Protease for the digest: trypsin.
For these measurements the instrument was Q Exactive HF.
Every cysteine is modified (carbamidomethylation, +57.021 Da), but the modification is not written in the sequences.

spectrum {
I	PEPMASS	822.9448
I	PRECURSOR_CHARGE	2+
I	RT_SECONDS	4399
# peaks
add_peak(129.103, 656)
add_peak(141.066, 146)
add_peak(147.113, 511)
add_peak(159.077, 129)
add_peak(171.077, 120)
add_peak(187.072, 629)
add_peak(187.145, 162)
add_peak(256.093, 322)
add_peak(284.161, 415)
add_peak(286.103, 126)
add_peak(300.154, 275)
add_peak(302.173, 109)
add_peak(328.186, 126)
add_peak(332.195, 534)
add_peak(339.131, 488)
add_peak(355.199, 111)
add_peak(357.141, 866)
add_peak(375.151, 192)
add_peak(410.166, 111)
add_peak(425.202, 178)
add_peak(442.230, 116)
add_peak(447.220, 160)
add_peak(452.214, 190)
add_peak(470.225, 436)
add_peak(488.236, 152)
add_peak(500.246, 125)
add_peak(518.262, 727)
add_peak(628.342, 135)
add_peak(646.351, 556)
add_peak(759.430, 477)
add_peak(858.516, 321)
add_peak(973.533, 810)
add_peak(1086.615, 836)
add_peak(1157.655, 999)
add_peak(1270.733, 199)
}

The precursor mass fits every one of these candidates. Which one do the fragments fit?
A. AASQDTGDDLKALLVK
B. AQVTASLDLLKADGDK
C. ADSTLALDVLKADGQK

Answer: C

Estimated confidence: high, 99%
Marked peaks: 129.103 (y1-H2O) | 147.113 (y1) | 159.077 (a2) | 187.072 (b2) | 256.093 (b3-H2O) | 284.161 (int STL-H2O) | 300.154 (int ALD) | 302.173 (int STL) | 328.186 (int LDV) | 332.195 (y3) | 357.141 (b4-H2O) | 375.151 (b4) | 447.220 (y4) | 470.225 (b5-H2O) | 488.236 (b5) | 500.246 (y5-H2O) | 518.262 (y5) | 628.342 (y6-H2O) | 646.351 (y6) | 759.430 (y7) | 973.533 (y9) | 1086.615 (y10) | 1157.655 (y11) | 1270.733 (y12)